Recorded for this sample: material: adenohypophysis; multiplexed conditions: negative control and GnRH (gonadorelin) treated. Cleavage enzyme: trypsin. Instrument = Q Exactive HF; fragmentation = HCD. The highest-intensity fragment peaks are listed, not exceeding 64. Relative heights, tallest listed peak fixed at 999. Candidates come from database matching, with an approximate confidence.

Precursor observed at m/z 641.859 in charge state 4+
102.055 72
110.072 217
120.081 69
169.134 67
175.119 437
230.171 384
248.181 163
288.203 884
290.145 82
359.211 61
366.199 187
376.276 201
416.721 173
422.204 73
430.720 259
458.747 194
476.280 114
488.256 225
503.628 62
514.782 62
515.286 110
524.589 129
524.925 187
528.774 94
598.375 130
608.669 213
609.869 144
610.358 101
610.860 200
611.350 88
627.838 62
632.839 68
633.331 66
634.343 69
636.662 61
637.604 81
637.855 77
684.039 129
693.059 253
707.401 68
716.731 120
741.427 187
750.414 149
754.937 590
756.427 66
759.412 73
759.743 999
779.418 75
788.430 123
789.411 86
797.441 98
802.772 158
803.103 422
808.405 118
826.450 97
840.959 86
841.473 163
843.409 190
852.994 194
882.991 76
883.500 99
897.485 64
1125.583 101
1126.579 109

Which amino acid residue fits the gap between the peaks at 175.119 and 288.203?
They sit 113.084 apart, and that matches leucine or isoleucine (L/I) (residue mass 113.084).

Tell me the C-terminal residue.
R (arginine).

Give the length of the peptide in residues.
Its length is 19 residues.

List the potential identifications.
[+229.1629]-EESREPVPESPK[+229.1629]PAGVEIR - 99%

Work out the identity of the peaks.
immonium E at 102.055; y1+ at 175.119; intact tag at 230.171; y2+ at 288.203; b1+ at 359.211; b4++ at 366.199; b5-NH3++ at 422.204; b5++ at 430.720; b2+ at 488.256; y12+++ at 503.628; y9++ at 598.375; b12+++ at 608.669; p-NH3++++ at 637.604; p-NH3++++ isotope at 637.855; y17+++ at 693.059; b16+++ at 716.731; y7+ at 741.427; y12++ at 754.937; b17+++ at 759.743; b18+++ at 797.441; b5-NH3+ at 843.409; y14++ at 852.994

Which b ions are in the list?
b1, b2, b4, b5, b12, b16, b17 and b18.

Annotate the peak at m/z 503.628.
At m/z 503.628 the ion is y12+++, which denotes the last 12 residues (PESPKPAGVEIR), charge 3+.